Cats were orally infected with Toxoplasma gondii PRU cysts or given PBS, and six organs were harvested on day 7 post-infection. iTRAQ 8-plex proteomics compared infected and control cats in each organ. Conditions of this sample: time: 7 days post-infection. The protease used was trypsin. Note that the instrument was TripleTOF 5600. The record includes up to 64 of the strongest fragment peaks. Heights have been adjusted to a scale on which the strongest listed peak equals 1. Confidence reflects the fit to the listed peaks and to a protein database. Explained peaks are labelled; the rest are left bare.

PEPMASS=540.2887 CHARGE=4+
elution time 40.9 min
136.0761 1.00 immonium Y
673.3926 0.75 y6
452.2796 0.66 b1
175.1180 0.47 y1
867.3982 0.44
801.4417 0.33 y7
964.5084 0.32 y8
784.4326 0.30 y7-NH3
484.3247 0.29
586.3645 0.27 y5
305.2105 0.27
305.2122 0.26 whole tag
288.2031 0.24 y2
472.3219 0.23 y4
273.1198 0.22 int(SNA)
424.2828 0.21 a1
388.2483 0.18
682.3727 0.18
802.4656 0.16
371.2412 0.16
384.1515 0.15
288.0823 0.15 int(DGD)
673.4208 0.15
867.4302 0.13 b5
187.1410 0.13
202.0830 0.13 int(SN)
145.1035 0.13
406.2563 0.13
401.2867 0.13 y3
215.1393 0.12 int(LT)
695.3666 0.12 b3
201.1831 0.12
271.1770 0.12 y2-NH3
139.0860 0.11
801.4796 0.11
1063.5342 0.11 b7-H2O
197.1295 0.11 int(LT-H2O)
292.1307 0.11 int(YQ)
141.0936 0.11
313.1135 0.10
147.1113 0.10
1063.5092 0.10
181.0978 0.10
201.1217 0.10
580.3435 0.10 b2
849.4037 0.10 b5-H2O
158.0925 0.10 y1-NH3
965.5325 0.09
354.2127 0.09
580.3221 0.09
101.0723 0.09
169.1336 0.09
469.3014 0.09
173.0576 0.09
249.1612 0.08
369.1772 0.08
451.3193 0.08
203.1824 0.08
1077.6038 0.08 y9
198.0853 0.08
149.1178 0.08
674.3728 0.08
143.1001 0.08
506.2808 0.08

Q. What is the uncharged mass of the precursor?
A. Using (m/z − 1.00728) × 4, the mass is 2157.126 Da.

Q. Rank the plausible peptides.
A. [iTRAQ8plex]-FQDGDLTLYQSNAILR
Assignment confidence: 99%
Alternatives: n/a

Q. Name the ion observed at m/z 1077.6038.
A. The signal at m/z 1077.6038 corresponds to y9, namely the last 9 residues (LYQSNAILR), charge 1+.

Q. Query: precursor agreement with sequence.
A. Calculated m/z 540.2916 implies an error of -5.4 ppm.

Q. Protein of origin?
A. glutathione transferase (GSTP1, A0ABI7Z468), residues 284 to 299.